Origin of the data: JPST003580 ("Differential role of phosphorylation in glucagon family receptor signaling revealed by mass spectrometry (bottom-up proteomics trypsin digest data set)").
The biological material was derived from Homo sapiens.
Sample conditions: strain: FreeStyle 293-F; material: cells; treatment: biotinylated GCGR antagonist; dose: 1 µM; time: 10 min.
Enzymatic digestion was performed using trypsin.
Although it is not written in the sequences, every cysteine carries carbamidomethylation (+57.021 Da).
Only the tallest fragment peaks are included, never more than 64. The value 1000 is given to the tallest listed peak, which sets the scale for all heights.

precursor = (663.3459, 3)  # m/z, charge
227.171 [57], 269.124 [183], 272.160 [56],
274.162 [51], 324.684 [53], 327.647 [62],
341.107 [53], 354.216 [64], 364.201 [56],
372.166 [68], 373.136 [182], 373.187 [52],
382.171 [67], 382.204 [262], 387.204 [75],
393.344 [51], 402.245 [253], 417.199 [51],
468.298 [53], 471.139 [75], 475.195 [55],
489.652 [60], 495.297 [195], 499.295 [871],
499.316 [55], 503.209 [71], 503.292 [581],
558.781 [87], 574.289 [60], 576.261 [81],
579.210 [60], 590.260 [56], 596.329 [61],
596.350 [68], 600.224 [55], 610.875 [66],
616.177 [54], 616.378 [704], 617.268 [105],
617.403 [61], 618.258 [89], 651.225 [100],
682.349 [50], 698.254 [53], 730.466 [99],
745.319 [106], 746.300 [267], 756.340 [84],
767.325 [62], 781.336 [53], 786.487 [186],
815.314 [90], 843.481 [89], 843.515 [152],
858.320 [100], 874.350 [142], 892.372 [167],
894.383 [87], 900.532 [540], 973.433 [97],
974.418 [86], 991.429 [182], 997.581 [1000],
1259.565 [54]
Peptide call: QLYDNEEVPGGGIITGIGR
Match confidence: 99%
PTMs: none | Theoretical neutral mass: 1987.0011 Da | Error: +7.4 ppm | Bonds covered: 9 of 18 | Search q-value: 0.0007 | Protein's organism: Homo sapiens | Termini: one end was not made by the enzyme | Residues the ladder does not order: Q1-E7, G16-R19
Peak annotations:
227.171 [57] "?", 269.124 [183] "int PGGG", 272.160 [56] "int ITG",
274.162 [51] "?", 324.684 [53] "?", 327.647 [62] "?",
341.107 [53] "?", 354.216 [64] "?", 364.201 [56] "?",
372.166 [68] "?", 373.136 [182] "int NEE", 373.187 [52] "?",
382.171 [67] "?", 382.204 [262] "?", 387.204 [75] "b3-H2O",
393.344 [51] "?", 402.245 [253] "y4", 417.199 [51] "?",
468.298 [53] "?", 471.139 [75] "?", 475.195 [55] "?",
489.652 [60] "?", 495.297 [195] "int PGGGII", 499.295 [871] "y11++",
499.316 [55] "?", 503.209 [71] "b4-NH3", 503.292 [581] "y5",
558.781 [87] "?", 574.289 [60] "?", 576.261 [81] "?",
579.210 [60] "?", 590.260 [56] "?", 596.329 [61] "?",
596.350 [68] "?", 600.224 [55] "?", 610.875 [66] "?",
616.177 [54] "?", 616.378 [704] "y6", 617.268 [105] "b5-NH3",
617.403 [61] "?", 618.258 [89] "?", 651.225 [100] "?",
682.349 [50] "?", 698.254 [53] "?", 730.466 [99] "?",
745.319 [106] "b6-H2O", 746.300 [267] "b6-NH3", 756.340 [84] "?",
767.325 [62] "?", 781.336 [53] "?", 786.487 [186] "y8",
815.314 [90] "?", 843.481 [89] "?", 843.515 [152] "y9",
858.320 [100] "?", 874.350 [142] "b7-H2O", 892.372 [167] "b7",
894.383 [87] "?", 900.532 [540] "y10", 973.433 [97] "b8-H2O",
974.418 [86] "b8-NH3", 991.429 [182] "b8", 997.581 [1000] "y11",
1259.565 [54] "b12"